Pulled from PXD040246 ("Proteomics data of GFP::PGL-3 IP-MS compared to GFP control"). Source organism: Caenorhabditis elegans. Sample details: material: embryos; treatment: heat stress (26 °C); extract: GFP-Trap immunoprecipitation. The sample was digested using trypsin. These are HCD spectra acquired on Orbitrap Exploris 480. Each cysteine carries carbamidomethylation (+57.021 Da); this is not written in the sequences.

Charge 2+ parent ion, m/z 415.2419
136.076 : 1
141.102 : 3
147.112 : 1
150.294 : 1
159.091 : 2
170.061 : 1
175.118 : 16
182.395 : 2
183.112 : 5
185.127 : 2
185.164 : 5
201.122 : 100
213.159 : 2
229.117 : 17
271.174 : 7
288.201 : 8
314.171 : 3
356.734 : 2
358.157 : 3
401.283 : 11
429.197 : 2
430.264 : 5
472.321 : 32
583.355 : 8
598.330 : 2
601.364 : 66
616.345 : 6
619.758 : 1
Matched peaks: y1 175.118; internal AI 185.127; a2 201.122; b2 229.117; y2-NH3 271.174; y2 288.201; internal LEA 314.171; b3 358.157; y3 401.283; b4 429.197; y4 472.321; y5-H2O 583.355; y5 601.364
Best hit: DLEAIIR
Est. probability: 0.99
Modifications: none | Molecular formula: C36H64N10O12 | Precursor error: -1.5 ppm | Backbone bonds with an ion: 5 of 6 | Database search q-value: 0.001 | Protein's organism: Caenorhabditis elegans | Order not fixed by the main ion series: D1-L2